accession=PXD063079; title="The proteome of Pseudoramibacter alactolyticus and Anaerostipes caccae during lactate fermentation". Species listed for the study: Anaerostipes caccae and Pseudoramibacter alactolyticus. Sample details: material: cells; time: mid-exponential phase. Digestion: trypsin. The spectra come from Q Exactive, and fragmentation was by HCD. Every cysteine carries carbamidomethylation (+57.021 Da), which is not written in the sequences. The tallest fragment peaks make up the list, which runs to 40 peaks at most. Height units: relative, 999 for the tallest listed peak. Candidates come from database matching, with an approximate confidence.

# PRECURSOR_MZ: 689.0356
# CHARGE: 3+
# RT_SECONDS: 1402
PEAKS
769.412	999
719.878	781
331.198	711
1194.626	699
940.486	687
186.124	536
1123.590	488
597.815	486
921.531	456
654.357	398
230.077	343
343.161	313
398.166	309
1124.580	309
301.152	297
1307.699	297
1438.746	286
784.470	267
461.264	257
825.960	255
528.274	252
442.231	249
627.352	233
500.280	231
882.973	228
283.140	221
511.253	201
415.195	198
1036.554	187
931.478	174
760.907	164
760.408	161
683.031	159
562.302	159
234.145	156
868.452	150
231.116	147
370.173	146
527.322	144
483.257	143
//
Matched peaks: 234.145 -> y2 | 331.198 -> y3 | 527.322 -> y5 | 784.470 -> y7 | 921.531 -> y8 | 461.264 -> y8++ | 1036.554 -> y9 | 1123.590 -> y10 | 562.302 -> y10++ | 1194.626 -> y11 | 597.815 -> y11++ | 1307.699 -> y12 | 654.357 -> y12++ | 1438.746 -> y13 | 719.878 -> y13++ | 769.412 -> y14++ | 825.960 -> y15++ | 882.973 -> y16++ | 940.486 -> y17++ | 186.124 -> b2 | 301.152 -> b3 | 415.195 -> b4 | 528.274 -> b5 | 627.352 -> b6 | 760.408 -> y14-H2O++ | 760.907 -> y14-NH3++ | 931.478 -> y17-H2O++ | 283.140 -> b3-H2O | 398.166 -> b4-NH3 | 511.253 -> b5-NH3 | 500.280 -> a5 | 683.031 -> p-H2O+++ | 230.077 -> internal DN | 231.116 -> internal VM | 343.161 -> internal DNI | 442.231 -> internal DNIV
Ranked matches:
#1 GKDNIVMIASDHTRPVPSK [99%]
Modifications: none
Molecular formula: C88H149N27O28S
Precursor mass error: +3.1 ppm
Share of listed intensity explained: 94%
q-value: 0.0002
Protein's organism: Anaerostipes caccae
Neutral mass: 2064.085 Da
Stretches of unproven order: G1-K2, T13-R14, P15-V16, S18-K19